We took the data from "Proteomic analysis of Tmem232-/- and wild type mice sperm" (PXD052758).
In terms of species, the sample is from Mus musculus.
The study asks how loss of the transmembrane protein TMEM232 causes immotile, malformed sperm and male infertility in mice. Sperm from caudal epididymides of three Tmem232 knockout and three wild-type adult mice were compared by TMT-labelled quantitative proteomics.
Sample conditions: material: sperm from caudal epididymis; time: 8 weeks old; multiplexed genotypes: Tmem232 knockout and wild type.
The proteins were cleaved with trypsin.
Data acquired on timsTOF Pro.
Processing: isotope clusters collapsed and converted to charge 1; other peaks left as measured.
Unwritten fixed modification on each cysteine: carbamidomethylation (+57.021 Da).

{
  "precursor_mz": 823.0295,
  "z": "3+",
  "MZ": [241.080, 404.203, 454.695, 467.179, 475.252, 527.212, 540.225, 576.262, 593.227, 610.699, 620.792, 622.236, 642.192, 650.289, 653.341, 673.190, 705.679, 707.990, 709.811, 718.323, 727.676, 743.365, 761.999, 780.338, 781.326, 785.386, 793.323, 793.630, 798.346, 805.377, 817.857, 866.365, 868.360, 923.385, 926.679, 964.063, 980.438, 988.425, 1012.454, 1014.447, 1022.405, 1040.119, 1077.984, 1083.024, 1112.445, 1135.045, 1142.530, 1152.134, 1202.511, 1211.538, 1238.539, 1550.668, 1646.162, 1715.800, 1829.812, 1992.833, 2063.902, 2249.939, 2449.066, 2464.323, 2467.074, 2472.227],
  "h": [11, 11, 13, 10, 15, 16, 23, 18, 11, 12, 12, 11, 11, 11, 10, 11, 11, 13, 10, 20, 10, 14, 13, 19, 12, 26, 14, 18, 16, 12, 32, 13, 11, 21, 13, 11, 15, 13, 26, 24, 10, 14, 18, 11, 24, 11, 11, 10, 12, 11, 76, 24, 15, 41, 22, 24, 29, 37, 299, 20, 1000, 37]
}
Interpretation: EGQEGHDLYTVSHNDYFAGEAK (prob. 99%)
Monoisotopic mass: 2466.0724 Da
Precursor mass error: -2.3 ppm
Intensity explained: 61%
Cleavages seen: 11 of 21
Source protein: EF-hand domain-containing family member B (Efhb, Q8CDU5)
Residues: 432-453
Protein's organism: Mus musculus
Peak identities:
ion	m/z
y5	475.252
y10²⁺	576.262
b12-NH3²⁺	650.289
b13-H2O²⁺	718.323
y7	785.386
b8	866.365
b16²⁺	923.385
b17-NH3²⁺	988.425
y18²⁺	1012.454
y9	1014.447
b10-H2O	1112.445
b11-H2O	1211.538
y11	1238.539
b14-NH3	1550.668
y16	1829.812
b17	1992.833
b18	2063.902
b20	2249.939
precursor	2467.074